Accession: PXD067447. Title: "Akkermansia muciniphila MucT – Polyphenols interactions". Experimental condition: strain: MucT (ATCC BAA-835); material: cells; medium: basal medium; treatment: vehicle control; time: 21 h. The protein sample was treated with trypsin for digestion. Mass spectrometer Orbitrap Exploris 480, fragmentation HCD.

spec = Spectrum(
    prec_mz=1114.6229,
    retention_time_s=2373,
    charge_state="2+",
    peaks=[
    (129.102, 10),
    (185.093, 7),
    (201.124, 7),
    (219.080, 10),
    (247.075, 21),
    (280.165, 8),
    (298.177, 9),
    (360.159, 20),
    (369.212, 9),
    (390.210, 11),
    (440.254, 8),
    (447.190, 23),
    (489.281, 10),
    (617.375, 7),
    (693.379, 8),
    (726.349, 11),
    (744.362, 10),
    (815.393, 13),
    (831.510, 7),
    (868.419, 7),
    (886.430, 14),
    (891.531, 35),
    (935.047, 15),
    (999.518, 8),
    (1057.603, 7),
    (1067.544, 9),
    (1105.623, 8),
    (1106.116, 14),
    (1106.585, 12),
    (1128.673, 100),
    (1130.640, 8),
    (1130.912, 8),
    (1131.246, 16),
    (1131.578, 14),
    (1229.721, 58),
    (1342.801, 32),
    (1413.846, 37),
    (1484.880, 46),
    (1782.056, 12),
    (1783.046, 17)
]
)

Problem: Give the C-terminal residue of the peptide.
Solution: Arginine (R)

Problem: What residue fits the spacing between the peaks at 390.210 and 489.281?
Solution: The gap comes to 99.071. The residue that fits is valine (V), residue mass 99.068.

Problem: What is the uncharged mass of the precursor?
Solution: Computed: 2227.231 Da. Method: (m/z − 1.00728) × 2.

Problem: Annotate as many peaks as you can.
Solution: SP internal at 185.093 | IS internal at 201.124 | a2 at 219.080 | b2 at 247.075 | ISP-H2O internal at 280.165 | ISP internal at 298.177 | b3 at 360.159 | PSIA internal at 369.212 | y3 at 390.210 | PSIAA internal at 440.254 | b4 at 447.190 | y4 at 489.281 | y5 at 617.375 | b7-H2O at 726.349 | b7 at 744.362 | b8 at 815.393 | y7 at 831.510 | b9-H2O at 868.419 | b9 at 886.430 | y17(2+) at 891.531 | y18(2+) at 935.047 | b10 at 999.518 | precursor-H2O(2+) at 1105.623 | precursor-NH3(2+) at 1106.116 | y10 at 1128.673 | y11 at 1229.721 | y12 at 1342.801 | y13 at 1413.846 | y14 at 1484.880 | y17 at 1782.056 | y17 M+1 at 1783.046

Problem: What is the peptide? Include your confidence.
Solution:
  DMISPSIAALTPSLTLKVTNR: 99%

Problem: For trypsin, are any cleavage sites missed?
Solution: The enzyme failed to cut after K17, giving a count of 1.

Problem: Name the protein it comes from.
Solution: Aminotransferase (Amuc_1589, B2ULM2), residues 2 to 22.

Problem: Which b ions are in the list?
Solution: b2, b3, b4, b7, b8, b9 and b10.

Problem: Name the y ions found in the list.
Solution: y3, y4, y5, y7, y10, y11, y12, y13, y14, y17 and y18.